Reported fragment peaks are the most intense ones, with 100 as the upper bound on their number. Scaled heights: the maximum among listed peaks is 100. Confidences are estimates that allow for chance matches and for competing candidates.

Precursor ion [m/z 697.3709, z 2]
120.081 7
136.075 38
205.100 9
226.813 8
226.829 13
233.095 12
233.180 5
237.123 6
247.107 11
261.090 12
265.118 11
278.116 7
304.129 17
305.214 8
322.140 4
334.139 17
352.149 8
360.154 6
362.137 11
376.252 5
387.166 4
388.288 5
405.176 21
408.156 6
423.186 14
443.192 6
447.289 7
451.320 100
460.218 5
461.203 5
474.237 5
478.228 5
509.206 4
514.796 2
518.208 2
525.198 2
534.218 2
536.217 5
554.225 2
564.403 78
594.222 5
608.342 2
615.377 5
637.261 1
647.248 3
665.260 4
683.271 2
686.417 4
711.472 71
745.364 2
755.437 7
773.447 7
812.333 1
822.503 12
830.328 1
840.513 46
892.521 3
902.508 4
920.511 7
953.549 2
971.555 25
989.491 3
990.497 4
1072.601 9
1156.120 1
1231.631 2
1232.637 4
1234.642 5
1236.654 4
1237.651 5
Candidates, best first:
1. ASYTMEFLK(tmtpro) (confidence 0.99)
PTMs: a TMTpro tag on K9
Chemical formula: C58[13C]7H101N11[15N]2O18S
Error: -0.8 ppm
Intensity explained: 77%
Precursor neutral mass: 1392.727 Da
Fragment assignments: {"imm. F": 120.081, "imm. Y": 136.075, "int TM-CO": 205.100, "int TM": 233.095, "int YT-CO": 237.123, "int YT-H2O": 247.107, "int ME": 261.090, "int YT": 265.118, "b3-H2O": 304.129, "cleaved tag": 305.214, "b3": 322.140, "int SYT-H2O": 334.139, "int SYT": 352.149, "int TME": 362.137, "b4-H2O": 405.176, "int MEF": 408.156, "b4": 423.186, "y1": 451.320, "int TMEF": 509.206, "int YTME": 525.198, "b5-H2O": 536.217, "b5": 554.225, "y2": 564.403, "b6-H2O": 665.260, "b6": 683.271, "y3": 711.472, "b7-H2O": 812.333, "y4-H2O": 822.503, "y4": 840.513, "y5-H2O": 953.549, "y5": 971.555, "y6": 1072.601}

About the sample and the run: Enzyme: trypsin. The experiment used Orbitrap Fusion Lumos as its mass spectrometer.